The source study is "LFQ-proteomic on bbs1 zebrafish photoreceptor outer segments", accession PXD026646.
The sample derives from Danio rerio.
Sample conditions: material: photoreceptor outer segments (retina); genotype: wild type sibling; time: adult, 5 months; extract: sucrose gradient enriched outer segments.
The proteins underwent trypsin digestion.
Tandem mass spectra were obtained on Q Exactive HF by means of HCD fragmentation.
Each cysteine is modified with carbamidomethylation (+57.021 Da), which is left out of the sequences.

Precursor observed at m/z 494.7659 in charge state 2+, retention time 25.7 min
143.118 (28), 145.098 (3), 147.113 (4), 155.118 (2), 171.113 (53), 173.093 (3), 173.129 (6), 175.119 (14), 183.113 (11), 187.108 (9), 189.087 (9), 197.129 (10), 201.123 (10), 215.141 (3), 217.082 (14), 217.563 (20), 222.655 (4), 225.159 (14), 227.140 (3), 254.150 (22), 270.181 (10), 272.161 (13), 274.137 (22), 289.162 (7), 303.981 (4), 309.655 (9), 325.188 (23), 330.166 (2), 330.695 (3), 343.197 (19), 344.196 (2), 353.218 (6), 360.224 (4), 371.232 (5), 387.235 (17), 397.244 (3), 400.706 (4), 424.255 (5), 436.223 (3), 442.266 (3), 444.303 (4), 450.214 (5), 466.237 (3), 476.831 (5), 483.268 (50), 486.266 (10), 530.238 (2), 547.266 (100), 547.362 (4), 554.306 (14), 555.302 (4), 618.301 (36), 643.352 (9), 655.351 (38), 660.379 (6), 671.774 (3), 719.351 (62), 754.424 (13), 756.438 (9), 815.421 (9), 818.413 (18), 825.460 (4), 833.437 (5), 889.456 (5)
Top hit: VAVTAPGM(ox)AR (very strong)
PTMs: oxidation on M8; Molecular formula: C41H73N13O13S; Precursor mass error: +0.1 ppm; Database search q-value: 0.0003; Organism: Danio rerio; Residues whose order the peaks leave open: G7-A9
Ion assignments:
a2 143.12
int(TA-CO) 145.10
b2 171.11
int(TA) 173.09
int(VT-CO) 173.13
y1 175.12
int(VT-H2O) 183.11
int(VT) 201.12
int(AVT-H2O) 254.15
b3 270.18
int(AVT) 272.16
y5²⁺ 274.14
y6²⁺ 309.66
int(AVTA) 343.20
b4-H2O 353.22
b4 371.23
y8-H2O²⁺ 400.71
b5-H2O 424.26
y9-H2O²⁺ 436.22
b5 442.27
y4 450.21
y5-CH4SO 483.27
y5-NH3 530.24
y5 547.27
y6-CH4SO 554.31
y6 618.30
y7-CH4SO 655.35
y7 719.35
y8-CH4SO 754.42
y8 818.41
y9-CH4SO 825.46
y9 889.46